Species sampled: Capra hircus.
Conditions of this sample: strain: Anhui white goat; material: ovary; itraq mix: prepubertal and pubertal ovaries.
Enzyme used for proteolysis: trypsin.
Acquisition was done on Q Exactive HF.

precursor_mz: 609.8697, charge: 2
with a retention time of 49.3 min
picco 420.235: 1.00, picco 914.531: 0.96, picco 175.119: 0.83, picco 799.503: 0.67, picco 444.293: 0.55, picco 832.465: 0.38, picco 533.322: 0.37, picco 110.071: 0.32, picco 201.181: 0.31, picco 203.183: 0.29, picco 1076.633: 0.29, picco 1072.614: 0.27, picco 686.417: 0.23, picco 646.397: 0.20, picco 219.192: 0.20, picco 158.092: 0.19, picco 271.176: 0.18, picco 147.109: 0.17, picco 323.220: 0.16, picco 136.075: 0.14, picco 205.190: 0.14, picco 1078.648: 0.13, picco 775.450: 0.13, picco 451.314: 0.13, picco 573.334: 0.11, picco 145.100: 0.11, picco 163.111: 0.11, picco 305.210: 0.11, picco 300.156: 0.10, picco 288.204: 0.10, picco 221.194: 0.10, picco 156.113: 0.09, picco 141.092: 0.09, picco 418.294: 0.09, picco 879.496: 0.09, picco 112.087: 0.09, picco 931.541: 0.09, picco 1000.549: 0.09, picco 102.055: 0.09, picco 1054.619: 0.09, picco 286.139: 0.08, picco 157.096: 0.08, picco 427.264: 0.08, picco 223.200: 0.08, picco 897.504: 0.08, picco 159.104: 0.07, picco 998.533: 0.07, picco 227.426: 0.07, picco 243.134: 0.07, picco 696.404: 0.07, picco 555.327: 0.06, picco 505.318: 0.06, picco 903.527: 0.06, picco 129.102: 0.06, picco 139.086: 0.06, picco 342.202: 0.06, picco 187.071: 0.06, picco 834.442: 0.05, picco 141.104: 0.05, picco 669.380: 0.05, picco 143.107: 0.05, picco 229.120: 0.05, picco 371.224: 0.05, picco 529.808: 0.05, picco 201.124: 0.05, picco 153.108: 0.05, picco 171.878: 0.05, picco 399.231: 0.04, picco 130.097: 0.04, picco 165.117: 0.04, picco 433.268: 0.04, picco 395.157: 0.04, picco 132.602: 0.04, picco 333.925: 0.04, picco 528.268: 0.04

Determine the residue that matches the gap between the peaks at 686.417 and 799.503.
Observed difference: 113.086. Matching residue: leucine or isoleucine (L/I). Residue mass: 113.084.

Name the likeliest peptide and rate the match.
1. (itraq8)-DILEGVLR 0.99

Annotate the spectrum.
175.119 y1, 288.204 y2, 444.293 y4, 573.334 y5, 686.417 y6, 799.503 y7, 420.235 b1, 533.322 b2, 775.450 b4, 832.465 b5, 931.541 b6, 158.092 y1-17, 271.176 y2-17, 427.264 y4-17, 555.327 y5-18, 129.102 internal GV-28, 157.096 internal GV, 187.071 internal EG, 243.134 internal LE, 286.139 internal EGV, 300.156 internal LEG, 102.055 immonium E, 112.087 immonium R-17, 305.210 cleaved tag

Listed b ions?
b1, b2, b4, b5 and b6.

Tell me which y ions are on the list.
y1, y2, y4, y5, y6 and y7.